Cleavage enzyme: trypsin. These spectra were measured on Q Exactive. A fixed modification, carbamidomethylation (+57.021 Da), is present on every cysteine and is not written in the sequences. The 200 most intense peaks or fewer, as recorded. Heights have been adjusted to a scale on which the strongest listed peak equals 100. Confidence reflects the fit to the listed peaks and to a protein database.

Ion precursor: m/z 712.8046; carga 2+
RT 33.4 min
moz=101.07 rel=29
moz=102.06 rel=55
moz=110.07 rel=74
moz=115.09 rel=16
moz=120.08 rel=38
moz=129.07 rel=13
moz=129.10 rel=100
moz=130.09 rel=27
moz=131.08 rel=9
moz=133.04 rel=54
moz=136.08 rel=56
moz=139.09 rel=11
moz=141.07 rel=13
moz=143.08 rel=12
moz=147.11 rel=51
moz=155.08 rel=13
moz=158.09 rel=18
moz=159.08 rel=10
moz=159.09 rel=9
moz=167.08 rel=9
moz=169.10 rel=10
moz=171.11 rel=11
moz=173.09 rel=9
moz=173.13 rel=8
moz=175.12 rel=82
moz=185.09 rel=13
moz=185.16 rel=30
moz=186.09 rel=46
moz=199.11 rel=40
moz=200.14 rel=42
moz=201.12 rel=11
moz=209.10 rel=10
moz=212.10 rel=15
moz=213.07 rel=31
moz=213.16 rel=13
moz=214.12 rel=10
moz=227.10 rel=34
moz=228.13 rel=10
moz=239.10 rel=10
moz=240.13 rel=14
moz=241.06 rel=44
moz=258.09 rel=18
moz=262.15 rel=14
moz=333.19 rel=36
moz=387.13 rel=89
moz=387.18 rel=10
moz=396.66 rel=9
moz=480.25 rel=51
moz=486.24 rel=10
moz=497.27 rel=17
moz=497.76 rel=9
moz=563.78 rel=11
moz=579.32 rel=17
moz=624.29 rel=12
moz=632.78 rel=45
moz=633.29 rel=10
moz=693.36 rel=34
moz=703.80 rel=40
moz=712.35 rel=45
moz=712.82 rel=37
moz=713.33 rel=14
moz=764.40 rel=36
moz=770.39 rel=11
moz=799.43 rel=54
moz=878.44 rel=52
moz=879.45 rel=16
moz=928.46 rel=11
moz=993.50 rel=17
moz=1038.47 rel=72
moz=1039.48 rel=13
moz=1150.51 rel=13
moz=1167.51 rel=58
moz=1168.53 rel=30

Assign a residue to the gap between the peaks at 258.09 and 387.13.
Measured gap 129.04 versus residue mass 129.04: a match to glutamate (E).

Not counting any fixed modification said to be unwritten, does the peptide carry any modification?
No, none to report.

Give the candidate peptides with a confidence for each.
CPECNANVFASR (confident)

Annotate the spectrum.
102.06,E immonium
120.08,F immonium
131.08,internal-AS-CO
133.04,a1
141.07,internal-AS-H2O
158.09,y1-NH3
159.08,internal-AS
175.12,y1
186.09,internal-NA
199.11,internal-PE-CO
214.12,internal-NV
227.10,internal-PE
258.09,b2
262.15,y2
333.19,y3
387.13,b3
480.25,y4
579.32,y5
632.78,y11 2+
633.29,y11 2+ 13C
693.36,y6
703.80,prec-H2O 2+
764.40,y7
878.44,y8
879.45,y8 13C
1038.47,y9
1039.48,y9 13C
1150.51,y10-NH3
1167.51,y10

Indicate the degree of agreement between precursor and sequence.
The error is -1.8 ppm relative to the theoretical m/z of 712.8059.

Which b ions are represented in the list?
b2 and b3.

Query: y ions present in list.
y1, y2, y3, y4, y5, y6, y7, y8, y9, y10 and y11.